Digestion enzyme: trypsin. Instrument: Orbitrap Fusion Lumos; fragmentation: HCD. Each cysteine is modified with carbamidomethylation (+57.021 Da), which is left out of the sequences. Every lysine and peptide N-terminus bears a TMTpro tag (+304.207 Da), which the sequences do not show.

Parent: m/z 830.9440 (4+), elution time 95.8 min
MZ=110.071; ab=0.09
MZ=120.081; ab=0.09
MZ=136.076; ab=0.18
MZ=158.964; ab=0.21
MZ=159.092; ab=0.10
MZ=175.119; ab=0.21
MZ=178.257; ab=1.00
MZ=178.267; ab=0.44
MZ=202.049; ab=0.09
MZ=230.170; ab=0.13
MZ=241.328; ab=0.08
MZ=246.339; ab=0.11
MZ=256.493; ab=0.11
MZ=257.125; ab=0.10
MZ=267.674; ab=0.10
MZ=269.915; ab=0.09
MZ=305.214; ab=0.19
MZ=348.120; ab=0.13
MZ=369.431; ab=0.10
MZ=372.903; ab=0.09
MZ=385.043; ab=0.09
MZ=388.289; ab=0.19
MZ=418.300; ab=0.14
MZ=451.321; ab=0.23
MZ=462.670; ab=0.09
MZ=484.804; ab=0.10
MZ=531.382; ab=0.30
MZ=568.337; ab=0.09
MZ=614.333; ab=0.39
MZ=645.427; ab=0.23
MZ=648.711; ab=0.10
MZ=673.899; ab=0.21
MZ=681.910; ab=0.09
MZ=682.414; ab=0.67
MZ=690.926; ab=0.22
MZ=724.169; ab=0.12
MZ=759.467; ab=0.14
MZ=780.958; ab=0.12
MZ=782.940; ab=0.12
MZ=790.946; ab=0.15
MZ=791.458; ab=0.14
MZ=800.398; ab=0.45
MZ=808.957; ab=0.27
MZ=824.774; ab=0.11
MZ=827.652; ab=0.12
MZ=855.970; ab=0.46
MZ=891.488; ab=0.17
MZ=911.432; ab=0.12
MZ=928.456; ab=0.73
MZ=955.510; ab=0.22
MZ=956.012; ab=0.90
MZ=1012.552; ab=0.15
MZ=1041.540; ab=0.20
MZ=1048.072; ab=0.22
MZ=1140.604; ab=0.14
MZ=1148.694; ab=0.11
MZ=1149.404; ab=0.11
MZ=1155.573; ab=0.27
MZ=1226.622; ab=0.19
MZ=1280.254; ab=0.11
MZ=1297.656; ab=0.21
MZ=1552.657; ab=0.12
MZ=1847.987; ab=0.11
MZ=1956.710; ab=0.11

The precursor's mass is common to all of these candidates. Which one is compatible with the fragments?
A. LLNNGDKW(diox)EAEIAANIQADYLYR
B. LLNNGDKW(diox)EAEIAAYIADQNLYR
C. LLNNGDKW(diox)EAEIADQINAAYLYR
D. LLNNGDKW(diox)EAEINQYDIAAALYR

Option: A; peptide: LLNNGDKW(diox)EAEIAANIQADYLYR.

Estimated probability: 0.90
Marked peaks: imm Y 136.076, imm W 159.092, y1 175.119, internal-AAN 257.125, cleaved tag 305.214, internal-W(diox)E 348.120, b1 418.300, b2 531.382, y4 614.333, b3 645.427, b7-NH3 2+ 673.899, b7 2+ 682.414, b4 759.467, b8-NH3 2+ 782.940, b8 2+ 791.458, y6 800.398, b9 2+ 855.970, b10 2+ 891.488, y7-NH3 911.432, y7 928.456, b11 2+ 956.012, b12 2+ 1012.552, y8 1041.540, b13 2+ 1048.072, b15 2+ 1140.604, y9 1155.573, y10 1226.622, y11 1297.656